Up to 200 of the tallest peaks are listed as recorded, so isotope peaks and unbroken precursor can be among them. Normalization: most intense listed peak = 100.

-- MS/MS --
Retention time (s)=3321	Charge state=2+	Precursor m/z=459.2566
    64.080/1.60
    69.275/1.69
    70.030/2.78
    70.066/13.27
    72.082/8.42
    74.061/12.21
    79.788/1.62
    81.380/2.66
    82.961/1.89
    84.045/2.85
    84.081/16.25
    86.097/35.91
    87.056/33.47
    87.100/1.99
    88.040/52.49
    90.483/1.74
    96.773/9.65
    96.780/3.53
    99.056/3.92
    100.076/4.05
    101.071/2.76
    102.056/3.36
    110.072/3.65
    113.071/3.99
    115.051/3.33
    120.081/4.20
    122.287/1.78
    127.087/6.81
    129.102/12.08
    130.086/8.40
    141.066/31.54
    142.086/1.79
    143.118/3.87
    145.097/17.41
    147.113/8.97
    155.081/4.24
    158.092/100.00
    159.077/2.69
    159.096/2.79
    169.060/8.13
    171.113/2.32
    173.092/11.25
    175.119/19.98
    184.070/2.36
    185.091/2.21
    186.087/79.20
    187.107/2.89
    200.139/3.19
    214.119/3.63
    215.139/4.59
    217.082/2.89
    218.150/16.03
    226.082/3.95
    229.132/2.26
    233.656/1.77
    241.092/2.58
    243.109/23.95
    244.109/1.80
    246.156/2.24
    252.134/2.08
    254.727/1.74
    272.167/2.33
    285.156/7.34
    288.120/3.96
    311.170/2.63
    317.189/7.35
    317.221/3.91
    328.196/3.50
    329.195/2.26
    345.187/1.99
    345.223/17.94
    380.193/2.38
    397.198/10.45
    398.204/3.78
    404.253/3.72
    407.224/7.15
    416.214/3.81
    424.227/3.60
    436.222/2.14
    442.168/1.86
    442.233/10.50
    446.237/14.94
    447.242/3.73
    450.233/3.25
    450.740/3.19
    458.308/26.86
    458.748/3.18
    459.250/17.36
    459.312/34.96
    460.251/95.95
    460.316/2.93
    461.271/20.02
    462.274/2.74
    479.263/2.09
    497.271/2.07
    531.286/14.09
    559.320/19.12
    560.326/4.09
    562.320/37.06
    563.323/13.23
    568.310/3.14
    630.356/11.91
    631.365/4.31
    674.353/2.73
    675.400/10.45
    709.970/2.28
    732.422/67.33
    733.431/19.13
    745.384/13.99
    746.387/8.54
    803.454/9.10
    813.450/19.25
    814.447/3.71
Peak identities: y1+ +K (147.113), y2+ +A (218.150), y3+ +V (317.221), y4+ +S (404.253), y5+ +G (461.271), y6+ +T (562.320), y7+ +L (675.400), y8+ +G (732.422), y9+ +A (803.454), b2+ +NA (186.087), b3+ +G (243.109), y1-H2O+ (129.102), y1-NH3+ (130.086), y2-H2O+ (200.139), y7-H2O++ (329.195), b2-NH3+ (169.060), b3-NH3+ (226.082), a1+ (87.056), a2+ (158.092), internal TG-H2O (141.066), internal GL-CO (143.118), internal TG (159.077), internal GL (171.113), internal SV (187.107), internal LT (215.139), immonium V (72.082), immonium T (74.061), immonium K-NH3 (84.081), immonium L/I (86.097), immonium L/I isotope (87.100), a2+ isotope (159.096), y5+ isotope (462.274), y6+ isotope (563.323), y8+ isotope (733.431)
First choice: NAGLTGSVAK
Reliability: almost certain, 99%
Modifications: none; Precursor mass error: +0.9 ppm; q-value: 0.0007; Measured neutral mass: 916.499 Da; Stretches of unproven order: none

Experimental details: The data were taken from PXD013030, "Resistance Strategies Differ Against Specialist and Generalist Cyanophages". Recorded for this sample: organism: Synechococcus; treatment: cyanophage infection. Digestion was done with trypsin. Setup: Q Exactive, HCD.